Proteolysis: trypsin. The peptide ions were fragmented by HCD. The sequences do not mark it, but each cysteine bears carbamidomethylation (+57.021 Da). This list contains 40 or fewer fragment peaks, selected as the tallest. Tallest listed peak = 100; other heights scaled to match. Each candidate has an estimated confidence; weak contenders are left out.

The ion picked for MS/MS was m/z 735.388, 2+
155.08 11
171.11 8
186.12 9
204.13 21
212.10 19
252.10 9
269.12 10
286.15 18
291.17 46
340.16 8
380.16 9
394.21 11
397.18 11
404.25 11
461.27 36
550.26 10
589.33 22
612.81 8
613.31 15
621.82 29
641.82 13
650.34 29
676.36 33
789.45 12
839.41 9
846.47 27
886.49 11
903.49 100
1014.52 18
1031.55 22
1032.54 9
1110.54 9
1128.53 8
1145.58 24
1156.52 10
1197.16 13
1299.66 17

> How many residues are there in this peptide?
It has 16 residues.

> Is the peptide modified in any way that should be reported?
None to report.

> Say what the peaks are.
204.13  y2
291.17  y3
404.25  y4
461.27  y5
589.33  y6
676.36  y7
789.45  y8
846.47  y9
903.49  y10
1031.55  y11
621.82  y13(2+)
1299.66  y14
650.34  y14(2+)
171.11  b2
186.12  y2-18
1014.52  y11-17
613.31  y13-17(2+)
641.82  y14-17(2+)
550.26  b6-17
155.08  internal GP
212.10  internal PN
269.12  internal GPN
340.16  internal PNQ
397.18  internal GPNQ

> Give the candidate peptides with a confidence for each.
AVGPNQGGLSQGLSGK (confidence 0.99)